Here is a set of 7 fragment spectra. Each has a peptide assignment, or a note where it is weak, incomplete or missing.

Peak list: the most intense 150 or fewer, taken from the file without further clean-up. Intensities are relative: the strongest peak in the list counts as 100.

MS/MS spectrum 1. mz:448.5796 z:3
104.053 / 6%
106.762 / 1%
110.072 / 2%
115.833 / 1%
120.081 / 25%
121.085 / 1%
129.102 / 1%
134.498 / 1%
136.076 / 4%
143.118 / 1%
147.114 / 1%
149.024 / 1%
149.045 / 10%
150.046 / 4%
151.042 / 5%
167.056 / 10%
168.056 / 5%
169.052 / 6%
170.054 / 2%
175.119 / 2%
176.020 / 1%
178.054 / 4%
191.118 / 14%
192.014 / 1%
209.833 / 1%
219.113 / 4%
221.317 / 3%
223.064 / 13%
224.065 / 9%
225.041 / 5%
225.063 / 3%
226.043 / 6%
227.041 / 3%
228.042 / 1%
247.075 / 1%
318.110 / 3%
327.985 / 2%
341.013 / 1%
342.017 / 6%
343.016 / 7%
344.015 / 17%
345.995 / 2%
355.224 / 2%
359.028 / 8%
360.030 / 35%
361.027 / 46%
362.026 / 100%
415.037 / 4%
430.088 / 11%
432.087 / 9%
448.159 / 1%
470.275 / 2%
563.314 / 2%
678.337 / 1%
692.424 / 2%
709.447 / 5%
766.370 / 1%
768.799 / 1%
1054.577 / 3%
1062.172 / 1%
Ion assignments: {"120.08": "imm. F", "191.12": "a2", "104.05": "imm. M", "709.45": "y6", "219.11": "b2", "1054.58": "y9", "355.22": "y6²⁺", "175.12": "y1", "692.42": "y6-NH3", "470.28": "y8²⁺", "563.31": "y10²⁺", "121.09": "imm. F 13C"}
Proposed sequence: AFADMVPAIRPR (prob. 90%)
Calculated monoisotopic mass: 1342.7180 Da; Share of listed intensity explained: 16%; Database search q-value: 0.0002; Neutral mass: 1342.717 Da; Residues whose order the peaks leave open: A1-F2, M5-V6, P7-P11

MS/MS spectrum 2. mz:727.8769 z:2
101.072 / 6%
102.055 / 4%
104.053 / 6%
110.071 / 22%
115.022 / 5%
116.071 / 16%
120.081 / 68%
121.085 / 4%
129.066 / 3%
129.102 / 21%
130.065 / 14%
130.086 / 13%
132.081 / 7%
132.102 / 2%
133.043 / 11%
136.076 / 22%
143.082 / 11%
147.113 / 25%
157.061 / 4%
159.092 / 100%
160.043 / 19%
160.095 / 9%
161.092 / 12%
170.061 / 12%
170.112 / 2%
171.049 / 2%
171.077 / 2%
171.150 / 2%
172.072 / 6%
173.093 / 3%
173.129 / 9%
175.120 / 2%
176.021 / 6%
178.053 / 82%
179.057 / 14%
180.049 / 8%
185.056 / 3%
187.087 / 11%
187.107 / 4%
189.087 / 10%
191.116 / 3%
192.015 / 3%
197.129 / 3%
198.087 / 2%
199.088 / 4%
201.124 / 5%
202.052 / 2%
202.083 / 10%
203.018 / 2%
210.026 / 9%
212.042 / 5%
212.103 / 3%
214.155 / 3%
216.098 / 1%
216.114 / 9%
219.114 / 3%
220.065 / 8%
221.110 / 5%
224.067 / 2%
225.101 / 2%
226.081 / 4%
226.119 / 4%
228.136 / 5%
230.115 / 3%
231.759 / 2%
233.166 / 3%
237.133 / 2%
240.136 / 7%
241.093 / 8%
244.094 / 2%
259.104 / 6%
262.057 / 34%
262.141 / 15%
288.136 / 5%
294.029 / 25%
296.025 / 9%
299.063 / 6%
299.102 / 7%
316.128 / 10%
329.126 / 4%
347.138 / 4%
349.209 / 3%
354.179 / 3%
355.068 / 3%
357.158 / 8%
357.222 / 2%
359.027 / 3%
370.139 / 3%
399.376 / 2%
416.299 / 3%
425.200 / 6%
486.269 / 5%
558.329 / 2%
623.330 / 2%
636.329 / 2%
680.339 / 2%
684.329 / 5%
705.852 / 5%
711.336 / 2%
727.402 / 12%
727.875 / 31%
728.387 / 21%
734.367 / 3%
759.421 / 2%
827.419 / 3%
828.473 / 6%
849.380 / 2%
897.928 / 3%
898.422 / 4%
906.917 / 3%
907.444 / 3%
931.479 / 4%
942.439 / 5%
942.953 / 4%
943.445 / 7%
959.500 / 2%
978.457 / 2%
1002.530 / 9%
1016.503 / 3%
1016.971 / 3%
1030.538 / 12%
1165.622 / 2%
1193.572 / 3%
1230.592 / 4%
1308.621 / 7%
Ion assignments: {"120.08": "imm. F", "727.88": "p²⁺", "147.11": "y1", "136.08": "imm. Y", "129.10": "y1-H2O", "262.14": "y2", "130.09": "y1-NH3", "1030.54": "b9", "173.13": "a2", "1308.62": "b11", "425.20": "y3", "104.05": "imm. M", "828.47": "b7", "201.12": "b2", "121.09": "imm. F 13C", "959.50": "b8", "357.22": "b3"}
Proposed sequence: TVRPLNFMAYDK (prob. 99%)
Calculated monoisotopic mass: 1453.7388 Da; Share of listed intensity explained: 24%; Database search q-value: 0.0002; Neutral mass: 1453.739 Da; Residues whose order the peaks leave open: T1-V2, P4-F7

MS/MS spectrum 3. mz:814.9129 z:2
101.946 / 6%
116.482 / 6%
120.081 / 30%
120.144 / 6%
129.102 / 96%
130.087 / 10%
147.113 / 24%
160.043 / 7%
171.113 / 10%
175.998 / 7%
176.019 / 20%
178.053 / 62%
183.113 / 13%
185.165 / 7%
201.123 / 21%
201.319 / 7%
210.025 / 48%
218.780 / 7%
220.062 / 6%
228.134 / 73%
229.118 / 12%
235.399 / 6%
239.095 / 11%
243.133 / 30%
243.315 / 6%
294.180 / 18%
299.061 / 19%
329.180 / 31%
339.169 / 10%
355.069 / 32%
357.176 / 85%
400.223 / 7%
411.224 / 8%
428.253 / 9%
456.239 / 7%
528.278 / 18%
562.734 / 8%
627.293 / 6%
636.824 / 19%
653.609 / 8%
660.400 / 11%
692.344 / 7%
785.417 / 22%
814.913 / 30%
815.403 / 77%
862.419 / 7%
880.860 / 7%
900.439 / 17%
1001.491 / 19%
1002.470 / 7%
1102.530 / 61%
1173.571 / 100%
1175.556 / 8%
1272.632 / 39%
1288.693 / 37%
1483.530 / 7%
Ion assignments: {"1173.57": "y10", "129.10": "y1-H2O", "357.18": "b4", "228.13": "b3", "1102.53": "y9", "1272.63": "y11", "329.18": "a4", "243.13": "internal LE", "814.91": "p²⁺", "120.08": "imm. F", "147.11": "y1", "785.42": "y6", "201.12": "internal EV-CO", "636.82": "y11²⁺", "1001.49": "y8", "294.18": "y2", "528.28": "y4", "900.44": "y7", "229.12": "internal EV", "130.09": "y1-NH3", "339.17": "b4-H2O", "171.11": "internal GL", "456.24": "b5", "692.34": "y12-H2O²⁺"}
Proposed sequence: GGLEVATTDKEFSFK (prob. 99%)
Calculated monoisotopic mass: 1627.8094 Da; Share of listed intensity explained: 62%; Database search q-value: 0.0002; Neutral mass: 1627.811 Da; Residues whose order the peaks leave open: G1-L3, K10-E11, F12-S13

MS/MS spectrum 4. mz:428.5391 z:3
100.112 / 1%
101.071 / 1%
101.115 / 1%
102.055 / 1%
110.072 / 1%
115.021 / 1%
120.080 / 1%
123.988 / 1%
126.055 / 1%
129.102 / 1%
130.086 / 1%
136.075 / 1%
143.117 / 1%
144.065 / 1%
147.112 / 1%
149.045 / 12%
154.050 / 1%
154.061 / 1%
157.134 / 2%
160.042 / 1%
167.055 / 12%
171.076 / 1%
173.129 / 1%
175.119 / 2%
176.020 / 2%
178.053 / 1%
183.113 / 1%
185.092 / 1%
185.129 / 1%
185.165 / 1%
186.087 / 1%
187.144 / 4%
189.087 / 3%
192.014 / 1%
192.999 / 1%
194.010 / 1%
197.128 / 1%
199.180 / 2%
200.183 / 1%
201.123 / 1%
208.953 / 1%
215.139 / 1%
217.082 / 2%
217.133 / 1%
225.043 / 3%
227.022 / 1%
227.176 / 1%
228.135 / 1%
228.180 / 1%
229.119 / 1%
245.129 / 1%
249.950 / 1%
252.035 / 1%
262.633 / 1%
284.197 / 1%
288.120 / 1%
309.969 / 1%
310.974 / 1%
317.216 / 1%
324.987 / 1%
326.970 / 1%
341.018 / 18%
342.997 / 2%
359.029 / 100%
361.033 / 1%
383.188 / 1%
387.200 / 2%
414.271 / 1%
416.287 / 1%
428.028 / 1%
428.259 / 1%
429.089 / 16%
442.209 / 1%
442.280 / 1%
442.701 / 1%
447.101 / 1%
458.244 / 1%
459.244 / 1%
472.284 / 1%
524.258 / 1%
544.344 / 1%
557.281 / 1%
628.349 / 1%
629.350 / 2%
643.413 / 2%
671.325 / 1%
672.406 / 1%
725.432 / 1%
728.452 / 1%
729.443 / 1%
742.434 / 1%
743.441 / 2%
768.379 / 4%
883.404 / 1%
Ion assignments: {"768.38": "y6", "189.09": "a2", "387.20": "y3", "175.12": "y1", "217.08": "b2", "110.07": "imm. H", "524.26": "y4", "120.08": "imm. F", "671.33": "y5", "262.63": "y4²⁺", "102.06": "imm. E", "442.21": "y7²⁺", "883.40": "y7", "288.12": "b3"}
Proposed sequence: SEALDPFHPDR (prob. 90%)
Calculated monoisotopic mass: 1282.5942 Da; Share of listed intensity explained: 8%; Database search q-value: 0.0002; Neutral mass: 1282.595 Da; Residues whose order the peaks leave open: S1-E2, P9-D10

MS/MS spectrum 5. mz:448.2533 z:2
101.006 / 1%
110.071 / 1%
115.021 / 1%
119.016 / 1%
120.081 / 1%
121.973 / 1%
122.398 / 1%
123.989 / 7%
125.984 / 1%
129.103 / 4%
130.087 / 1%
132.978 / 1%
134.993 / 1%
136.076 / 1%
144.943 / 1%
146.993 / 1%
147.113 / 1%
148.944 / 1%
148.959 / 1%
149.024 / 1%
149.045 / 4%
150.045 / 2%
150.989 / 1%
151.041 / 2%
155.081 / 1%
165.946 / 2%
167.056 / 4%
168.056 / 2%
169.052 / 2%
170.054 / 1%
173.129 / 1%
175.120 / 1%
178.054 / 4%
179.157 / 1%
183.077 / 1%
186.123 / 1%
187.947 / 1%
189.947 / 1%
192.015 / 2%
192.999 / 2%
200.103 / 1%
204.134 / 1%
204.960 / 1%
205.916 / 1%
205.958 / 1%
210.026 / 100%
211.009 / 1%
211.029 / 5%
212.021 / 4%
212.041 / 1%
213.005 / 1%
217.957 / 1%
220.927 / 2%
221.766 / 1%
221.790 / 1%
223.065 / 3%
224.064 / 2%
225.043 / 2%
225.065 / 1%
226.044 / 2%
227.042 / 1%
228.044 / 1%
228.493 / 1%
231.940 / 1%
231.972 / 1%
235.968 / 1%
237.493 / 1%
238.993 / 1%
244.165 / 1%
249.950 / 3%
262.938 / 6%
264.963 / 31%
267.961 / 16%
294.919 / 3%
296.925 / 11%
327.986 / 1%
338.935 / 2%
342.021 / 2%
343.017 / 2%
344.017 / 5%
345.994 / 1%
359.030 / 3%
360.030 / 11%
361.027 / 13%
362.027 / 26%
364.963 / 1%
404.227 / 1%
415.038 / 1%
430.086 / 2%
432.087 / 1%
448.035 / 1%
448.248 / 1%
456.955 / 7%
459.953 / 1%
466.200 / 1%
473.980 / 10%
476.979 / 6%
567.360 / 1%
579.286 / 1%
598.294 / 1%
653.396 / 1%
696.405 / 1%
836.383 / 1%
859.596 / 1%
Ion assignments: {"129.10": "y1-H2O", "110.07": "imm. H", "204.13": "y2", "147.11": "y1", "130.09": "y1-NH3", "200.10": "b2", "183.08": "b2-NH3", "404.23": "y7-NH3²⁺", "579.29": "b5", "186.12": "y2-H2O", "567.36": "y5", "466.20": "b4", "696.41": "y6"}
Proposed sequence: AQEHLIGK (prob. 45%) or AQEHLLGK (prob. 45%)
Mass alone cannot separate the I and L versions.
Neutral mass: 894.492 Da

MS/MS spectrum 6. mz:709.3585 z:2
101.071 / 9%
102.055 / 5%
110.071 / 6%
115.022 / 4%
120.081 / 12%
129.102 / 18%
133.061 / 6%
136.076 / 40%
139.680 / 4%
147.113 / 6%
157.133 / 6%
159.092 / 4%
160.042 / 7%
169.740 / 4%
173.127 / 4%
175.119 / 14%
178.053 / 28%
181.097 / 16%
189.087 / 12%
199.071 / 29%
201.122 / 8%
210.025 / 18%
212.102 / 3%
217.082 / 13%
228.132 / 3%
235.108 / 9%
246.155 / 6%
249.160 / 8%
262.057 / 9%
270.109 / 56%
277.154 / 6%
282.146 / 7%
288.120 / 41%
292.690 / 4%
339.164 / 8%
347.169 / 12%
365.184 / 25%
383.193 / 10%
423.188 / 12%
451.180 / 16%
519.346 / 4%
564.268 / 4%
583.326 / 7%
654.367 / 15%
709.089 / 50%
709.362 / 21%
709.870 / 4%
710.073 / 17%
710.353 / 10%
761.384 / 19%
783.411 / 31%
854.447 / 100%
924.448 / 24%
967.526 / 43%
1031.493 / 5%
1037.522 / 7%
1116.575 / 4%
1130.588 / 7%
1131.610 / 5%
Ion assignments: {"854.45": "y8", "270.11": "b3-H2O", "967.53": "y9", "288.12": "b3", "136.08": "imm. Y", "783.41": "y7", "199.07": "b2-H2O", "451.18": "b4", "654.37": "y6", "175.12": "y1", "217.08": "b2", "423.19": "a4", "189.09": "a2", "235.11": "internal AY", "249.16": "internal YL-CO", "1130.59": "y10", "583.33": "y5", "110.07": "imm. H", "246.16": "y2", "277.15": "internal YL", "102.06": "imm. E", "564.27": "b5"}
Proposed sequence: DTAYLAEASHIAR (prob. 99%)
Calculated monoisotopic mass: 1416.6997 Da; Share of listed intensity explained: 54%; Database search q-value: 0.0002; Neutral mass: 1416.702 Da; Residues whose order the peaks leave open: D1-T2, S9-I11

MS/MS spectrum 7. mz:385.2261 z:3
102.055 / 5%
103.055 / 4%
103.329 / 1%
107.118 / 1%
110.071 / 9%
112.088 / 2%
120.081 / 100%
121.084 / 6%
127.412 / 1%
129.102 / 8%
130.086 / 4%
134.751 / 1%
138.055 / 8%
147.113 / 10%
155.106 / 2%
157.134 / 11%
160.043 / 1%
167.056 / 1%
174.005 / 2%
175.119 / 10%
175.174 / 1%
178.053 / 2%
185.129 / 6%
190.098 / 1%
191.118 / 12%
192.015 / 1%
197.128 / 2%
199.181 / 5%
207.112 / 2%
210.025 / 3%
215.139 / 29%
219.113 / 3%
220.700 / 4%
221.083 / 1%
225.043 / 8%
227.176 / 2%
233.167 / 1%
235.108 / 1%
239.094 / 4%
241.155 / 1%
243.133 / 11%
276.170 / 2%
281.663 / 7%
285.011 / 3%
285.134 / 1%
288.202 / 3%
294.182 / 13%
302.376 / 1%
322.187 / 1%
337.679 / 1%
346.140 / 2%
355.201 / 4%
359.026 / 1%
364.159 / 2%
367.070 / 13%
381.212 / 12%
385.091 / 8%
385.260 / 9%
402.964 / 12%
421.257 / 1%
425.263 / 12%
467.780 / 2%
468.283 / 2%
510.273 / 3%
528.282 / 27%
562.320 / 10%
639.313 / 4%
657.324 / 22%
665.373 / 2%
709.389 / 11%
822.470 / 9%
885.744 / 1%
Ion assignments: {"120.08": "imm. F", "191.12": "a2", "425.26": "y3", "157.13": "internal AI-CO", "709.39": "y5", "175.12": "y1", "562.32": "y4", "822.47": "y6", "110.07": "imm. H", "281.66": "y4²⁺", "121.08": "imm. F 13C", "185.13": "internal AI", "199.18": "internal IL-CO", "355.20": "y5²⁺", "219.11": "b2", "288.20": "y2", "468.28": "y7²⁺", "227.18": "internal IL", "112.09": "imm. R-NH3", "285.13": "internal FH"}
Proposed sequence: FAILFHHIR (prob. 99%)
Calculated monoisotopic mass: 1152.6556 Da; Share of listed intensity explained: 46%; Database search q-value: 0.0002; Neutral mass: 1152.656 Da; Residues whose order the peaks leave open: F1-A2

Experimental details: Protein digestion was performed with trypsin. The peptides were measured on Orbitrap Fusion. Fragment m/z values are singly charged equivalents where a charge could be assigned, and as recorded otherwise.